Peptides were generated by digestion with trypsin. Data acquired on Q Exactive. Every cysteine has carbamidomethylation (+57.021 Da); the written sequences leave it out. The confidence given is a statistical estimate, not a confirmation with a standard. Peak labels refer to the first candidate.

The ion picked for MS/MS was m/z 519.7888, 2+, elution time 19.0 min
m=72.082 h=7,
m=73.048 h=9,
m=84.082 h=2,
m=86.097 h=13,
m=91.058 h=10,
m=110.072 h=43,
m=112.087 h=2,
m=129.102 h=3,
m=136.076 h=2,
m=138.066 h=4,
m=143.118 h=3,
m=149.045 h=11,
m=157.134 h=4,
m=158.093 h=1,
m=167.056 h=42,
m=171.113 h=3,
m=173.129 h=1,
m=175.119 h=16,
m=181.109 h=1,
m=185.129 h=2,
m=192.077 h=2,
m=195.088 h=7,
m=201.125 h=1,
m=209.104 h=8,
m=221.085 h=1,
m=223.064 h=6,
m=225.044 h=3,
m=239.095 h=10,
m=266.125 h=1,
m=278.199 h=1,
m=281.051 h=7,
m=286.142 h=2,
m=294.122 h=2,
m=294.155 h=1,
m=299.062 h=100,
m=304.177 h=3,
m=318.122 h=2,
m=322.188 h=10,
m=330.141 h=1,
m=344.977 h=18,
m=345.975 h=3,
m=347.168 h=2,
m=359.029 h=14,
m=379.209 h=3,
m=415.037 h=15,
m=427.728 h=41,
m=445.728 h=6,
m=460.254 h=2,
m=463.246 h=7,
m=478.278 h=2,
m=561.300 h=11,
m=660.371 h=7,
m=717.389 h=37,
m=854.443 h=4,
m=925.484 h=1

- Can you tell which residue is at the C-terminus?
  R = arginine.

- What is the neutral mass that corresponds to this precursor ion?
  Taking the proton mass 1.00728 off the m/z and then multiplying by 2 gives 1037.563 Da.

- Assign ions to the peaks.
  175.119 y1, 347.168 y3, 460.254 y4, 561.300 y5, 660.371 y6, 717.389 y7, 854.443 y8, 427.728 y8 2+, 925.484 y9, 463.246 y9 2+, 185.129 b2, 322.188 b3, 379.209 b4, 478.278 b5, 158.093 y1-NH3, 330.141 y3-NH3, 304.177 b3-H2O, 157.134 a2, 143.118 int(IG-CO), 171.113 int(IG), 173.129 int(VT-CO), 181.109 int(AH-CO), 195.088 int(HG), 201.125 int(VT), 209.104 int(AH), 266.125 int(AHG), 286.142 int(IGD), 294.155 int(HGV), 72.082 V immonium, 86.097 L/I immonium, 110.072 H immonium, 112.087 R-NH3 immonium

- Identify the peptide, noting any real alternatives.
  IAHGVTIGDR
Confidence: 0.99